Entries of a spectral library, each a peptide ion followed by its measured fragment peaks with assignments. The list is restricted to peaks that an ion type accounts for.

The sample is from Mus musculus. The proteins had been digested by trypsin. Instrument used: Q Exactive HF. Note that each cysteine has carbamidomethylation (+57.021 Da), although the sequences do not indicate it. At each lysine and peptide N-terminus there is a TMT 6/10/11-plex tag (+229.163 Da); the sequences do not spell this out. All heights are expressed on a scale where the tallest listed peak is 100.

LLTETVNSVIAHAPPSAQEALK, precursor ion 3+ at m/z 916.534
(101.072 4%) immonium Q
(110.072 100%) immonium H
(141.102 5%) internal AP-CO
(157.097 4%) internal PS-CO
(167.082 5%) internal PS-H2O
(169.097 3%) internal AP
(181.109 17%) internal AH-CO
(184.072 6%) internal NS-H2O
(185.093 6%) internal PS
(195.113 2%) internal PP
(201.124 3%) internal TV
(202.083 6%) internal NS
(209.104 16%) internal AH
(214.119 4%) internal VN
(230.171 61%) intact tag
(238.119 3%) internal PSA-H2O
(256.129 4%) internal PSA
(258.108 2%) internal QE
(264.134 2%) internal PPS-H2O
(280.141 6%) internal AHA
(282.145 6%) internal PPS
(283.141 6%) internal VNS-H2O
(301.151 4%) internal VNS
(315.260 8%) a(1)+
(322.188 6%) internal IAH
(343.254 19%) b(1)+
(353.183 7%) internal APPS
(376.276 42%) y(1)+
(384.189 7%) internal PSAQ
(456.340 18%) b(2)+
(481.242 7%) internal PPSAQ
(489.361 26%) y(2)+
(513.230 3%) internal PSAQE
(557.387 11%) b(3)+
(560.399 29%) y(3)+
(576.338 3%) y(9)-H2O++
(584.267 3%) internal PSAQEA
(585.342 42%) y(9)++
(610.285 8%) internal PPSAQE
(658.435 3%) a(4)+
(668.421 3%) b(4)-H2O+
(671.433 4%) y(4)-H2O+
(686.431 27%) b(4)+
(689.441 17%) y(4)+
(754.433 3%) b(12)++
(759.482 4%) a(5)+
(769.469 17%) b(5)-H2O+
(787.479 42%) b(5)+
(800.473 5%) y(5)-NH3+
(817.506 10%) y(5)+
(858.552 4%) a(6)+
(868.537 10%) b(6)-H2O+
(886.547 33%) b(6)+
(888.542 12%) y(6)+
(975.570 13%) y(7)+
(1000.590 22%) b(7)+
(1059.625 4%) a(8)+
(1069.611 30%) b(8)-H2O+
(1072.623 27%) y(8)+
(1087.622 35%) b(8)+
(1151.667 5%) y(9)-H2O+
(1158.689 4%) a(9)+
(1168.682 21%) b(9)-H2O+
(1169.677 71%) y(9)+
(1186.691 20%) b(9)+
(1240.710 7%) y(10)+
(1299.777 21%) b(10)+
(1370.811 17%) b(11)+
Confidence: confident, 99%

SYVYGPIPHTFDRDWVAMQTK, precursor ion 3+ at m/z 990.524
(101.072 3%) immonium Q
(110.072 64%) immonium H
(120.081 7%) immonium F
(136.076 23%) immonium Y
(230.171 100%) intact tag
(289.208 8%) a(1)+
(317.203 22%) b(1)+
(376.277 34%) y(1)+
(452.272 14%) a(2)+
(462.256 4%) b(2)-H2O+
(477.324 9%) y(2)+
(480.267 36%) b(2)+
(551.341 15%) a(3)+
(579.336 31%) b(3)+
(588.358 3%) y(3)-NH3+
(598.266 3%) internal PHTFD
(605.385 6%) y(3)+
(682.372 6%) y(9)++
(714.402 5%) a(4)+
(736.426 7%) y(4)+
(742.398 12%) b(4)+
(799.421 22%) b(5)+
(807.463 10%) y(5)+
(896.476 3%) b(6)+
(906.534 4%) y(6)+
(939.473 3%) b(14)++
(981.000 6%) y(14)++
(981.559 9%) a(7)+
(1009.559 11%) b(7)+
(1092.615 5%) y(7)+
(1190.624 3%) y(8)-NH3+
(1245.655 8%) y(19)++
(1344.726 7%) b(10)+
(1346.720 2%) y(9)-NH3+
(1363.739 2%) y(9)+
Confidence: confident, 99%

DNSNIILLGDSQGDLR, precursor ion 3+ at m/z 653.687
(101.072 8%) immonium Q
(112.088 2%) immonium R-NH3
(143.118 6%) internal LG-CO
(158.093 5%) y(1)-NH3+
(171.113 3%) internal LG
(173.057 1%) internal GD
(175.119 21%) y(1)+
(199.181 7%) internal II-CO
(216.098 4%) internal SQ
(227.176 4%) internal II
(230.171 29%) intact tag
(260.089 1%) internal GDS
(271.177 5%) y(2)-NH3+
(286.141 2%) internal LGD
(288.203 58%) y(2)+
(345.198 6%) b(1)+
(388.147 2%) internal GDSQ
(443.224 1%) y(4)-NH3+
(459.241 9%) b(2)+
(460.251 3%) y(4)+
(518.279 3%) a(3)+
(528.263 4%) b(3)-H2O+
(546.273 14%) b(3)+
(571.286 2%) y(5)-NH3+
(588.312 2%) y(5)+
(632.322 15%) a(4)+
(642.303 4%) b(4)-H2O+
(643.292 3%) b(4)-NH3+
(660.317 100%) b(4)+
(675.343 26%) y(6)+
(745.407 27%) a(5)+
(773.401 64%) b(5)+
(790.367 5%) y(7)+
(829.384 1%) y(8)-H2O+
(847.392 24%) y(8)+
(858.487 3%) a(6)+
(886.485 20%) b(6)+
(960.477 11%) y(9)+
(999.575 4%) b(7)+
(1073.560 8%) y(10)+
Confidence: confident, 99%

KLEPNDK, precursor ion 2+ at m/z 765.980
(230.171 100%) intact tag
(376.276 65%) y(1)+
(474.277 1%) y(2)-NH3+
(491.305 5%) y(2)+
(559.434 16%) a(1)+
(578.343 4%) b(6)++
(587.429 46%) b(1)+
(605.349 5%) y(3)+
(672.519 9%) a(2)+
(700.513 24%) b(2)+
(702.400 59%) y(4)+
(801.562 15%) a(3)+
(813.433 6%) y(5)-H2O+
(829.556 47%) b(3)+
(831.441 7%) y(5)+
(926.608 1%) b(4)+
(944.528 14%) y(6)+
(1040.651 5%) b(5)+
(1155.679 29%) b(6)+
Confidence: confident, 99%